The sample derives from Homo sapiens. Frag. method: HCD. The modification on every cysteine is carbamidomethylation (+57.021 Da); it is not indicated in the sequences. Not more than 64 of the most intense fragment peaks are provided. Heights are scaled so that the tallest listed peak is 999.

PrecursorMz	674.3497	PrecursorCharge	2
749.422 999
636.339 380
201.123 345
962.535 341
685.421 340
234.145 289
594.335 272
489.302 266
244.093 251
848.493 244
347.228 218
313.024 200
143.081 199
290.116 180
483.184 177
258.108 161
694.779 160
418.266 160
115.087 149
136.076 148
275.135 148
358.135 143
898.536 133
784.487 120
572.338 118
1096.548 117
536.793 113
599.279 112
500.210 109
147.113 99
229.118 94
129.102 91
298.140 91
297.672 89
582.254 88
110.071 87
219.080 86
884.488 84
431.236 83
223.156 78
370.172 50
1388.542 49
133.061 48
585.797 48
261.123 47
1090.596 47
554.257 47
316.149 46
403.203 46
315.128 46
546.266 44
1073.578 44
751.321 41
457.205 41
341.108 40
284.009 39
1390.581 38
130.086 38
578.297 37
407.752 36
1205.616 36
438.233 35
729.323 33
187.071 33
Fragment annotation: 147.113: y(1) +K; 234.145: y(2) +S; 347.228: y(3) +L; 418.266: y(4) +A; 489.302: y(5) +A; 636.339: y(6) +M(+15.99); 749.422: y(7) +I; 848.493: y(8) +V; 962.535: y(9) +N; 1090.596: y(10) +Q; 1205.616: y(11) +D; 143.081: b(2) +AA; 258.108: b(3) +D; 500.210: b(5) +QN; 599.279: b(6) +V; 129.102: y(1)-H2O; 130.086: y(1)-NH3; 572.338: y(6)-CH4SO; 685.421: y(7)-CH4SO; 784.487: y(8)-CH4SO; 898.536: y(9)-CH4SO; 536.793: y(10)-H2O++; 483.184: b(5)-NH3; 582.254: b(6)-NH3; 1096.548: b(11)-H2O; 115.087: a(2); 187.071: int. AD; 201.123: int. LS; 219.080: int. M(+15.99)A; 244.093: int. DQ; 290.116: int. M(+15.99)AA; 315.128: int. ADQ; 358.135: int. DQN; 403.203: int. IM(+15.99)AA; 457.205: int. DQNV
Peptide: AADQNVIM(+15.99)AALSK (confidence 99%)
Chemical formula: C56H98N16O20S; Theoretical neutral mass: 1346.6864 Da; Precursor mass error: -1.2 ppm; Share of listed intensity explained: 74%; Backbone bonds with an ion: 11 of 12; Observed mass: 1346.685 Da; Residues the ladder does not order: none